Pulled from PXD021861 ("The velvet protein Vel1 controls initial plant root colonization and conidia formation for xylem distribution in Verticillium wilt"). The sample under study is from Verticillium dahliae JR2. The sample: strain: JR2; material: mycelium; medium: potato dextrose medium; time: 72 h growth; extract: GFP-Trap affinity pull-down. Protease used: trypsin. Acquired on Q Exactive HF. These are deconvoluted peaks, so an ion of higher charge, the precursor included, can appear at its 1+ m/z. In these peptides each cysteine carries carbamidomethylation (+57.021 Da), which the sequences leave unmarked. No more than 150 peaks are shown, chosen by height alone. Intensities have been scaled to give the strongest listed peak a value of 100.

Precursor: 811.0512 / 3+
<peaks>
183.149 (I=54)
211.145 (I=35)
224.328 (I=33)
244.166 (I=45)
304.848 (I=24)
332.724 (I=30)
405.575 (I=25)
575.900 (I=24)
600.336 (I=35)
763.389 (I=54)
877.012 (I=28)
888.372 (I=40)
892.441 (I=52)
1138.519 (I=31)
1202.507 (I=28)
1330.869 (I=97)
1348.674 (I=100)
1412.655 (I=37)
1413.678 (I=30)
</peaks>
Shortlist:
* TTSDCEVIIPLYM[Oxidation]EYGLDAPK, 0.90
Chemical formula: C107H167N23O37S2
Monoisotopic mass: 2430.1335 Da
Matched intensity: 45%
Precursor neutral mass: 2430.132 Da
Order not fixed by the main ion series: T1-I9, P10-M13, G16-A19, P20-K21
Annotation: 244.166 -> y2, 600.336 -> y6, 763.389 -> y7, 888.372 -> b8-H2O, 892.441 -> y8, 1348.674 -> y12-CH4SO, 1412.655 -> y12